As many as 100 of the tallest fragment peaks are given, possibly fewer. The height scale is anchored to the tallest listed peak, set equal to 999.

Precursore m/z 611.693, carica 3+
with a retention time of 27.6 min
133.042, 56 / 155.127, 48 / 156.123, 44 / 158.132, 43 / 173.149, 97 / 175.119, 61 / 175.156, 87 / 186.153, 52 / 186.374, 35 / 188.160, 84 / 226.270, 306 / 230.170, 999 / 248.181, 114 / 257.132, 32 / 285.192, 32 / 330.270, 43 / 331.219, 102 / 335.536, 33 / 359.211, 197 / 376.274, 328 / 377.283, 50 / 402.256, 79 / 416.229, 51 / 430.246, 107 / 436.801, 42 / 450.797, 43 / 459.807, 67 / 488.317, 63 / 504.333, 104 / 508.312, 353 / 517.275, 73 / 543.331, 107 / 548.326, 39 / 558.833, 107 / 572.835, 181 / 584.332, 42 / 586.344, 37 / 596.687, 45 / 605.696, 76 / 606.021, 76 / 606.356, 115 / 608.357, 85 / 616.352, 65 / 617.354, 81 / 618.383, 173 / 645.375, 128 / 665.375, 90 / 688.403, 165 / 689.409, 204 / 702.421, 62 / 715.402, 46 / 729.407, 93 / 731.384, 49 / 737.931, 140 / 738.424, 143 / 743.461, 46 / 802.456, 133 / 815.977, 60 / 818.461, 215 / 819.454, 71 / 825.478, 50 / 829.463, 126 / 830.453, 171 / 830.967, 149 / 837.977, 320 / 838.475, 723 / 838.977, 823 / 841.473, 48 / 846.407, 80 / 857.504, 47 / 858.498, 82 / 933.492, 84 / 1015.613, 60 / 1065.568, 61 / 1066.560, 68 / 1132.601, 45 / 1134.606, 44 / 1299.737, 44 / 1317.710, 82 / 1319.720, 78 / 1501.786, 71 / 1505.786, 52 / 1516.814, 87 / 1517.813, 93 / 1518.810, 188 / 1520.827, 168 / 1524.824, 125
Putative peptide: [TMT6plex]-EALK[TMT6plex]DEANQK[TMT6plex]
Posterior probability: 0.99
Molecular formula: C71[13C]12H140N17[15N]3O25; Bond coverage: 9 of 9; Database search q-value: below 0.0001; Protein: Ubiquitin carboxyl-terminal hydrolase 1 (USP1, O94782); Residues: 121-130; Organism: Homo sapiens; Observed mass: 1832.057 Da; Order not fixed by the main ion series: none
What each peak is: [(376.274, "y1"), (504.333, "y2"), (618.383, "y3"), (689.409, "y4"), (818.461, "y5"), (933.492, "y6"), (702.421, "y8++"), (737.931, "y9++"), (359.211, "b1"), (430.246, "b2"), (543.331, "b3"), (450.797, "b4++"), (1015.613, "b5"), (508.312, "b5++"), (572.835, "b6++"), (608.357, "b7++"), (665.375, "b8++"), (729.407, "b9++"), (331.219, "a1"), (402.256, "a2"), (605.696, "parent-H2O+++"), (606.021, "parent-NH3+++"), (230.170, "intact tag"), (606.356, "parent-NH3+++ isotope")]

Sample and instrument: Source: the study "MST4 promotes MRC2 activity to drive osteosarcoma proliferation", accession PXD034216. The material is from Homo sapiens. Sample details: strain: SaOS-2; material: osteosarcoma cells; tmt mix: MST4 overexpression and empty vector control, three replicates each. The digesting enzyme was trypsin. How were the spectra acquired? On Orbitrap Fusion, using HCD.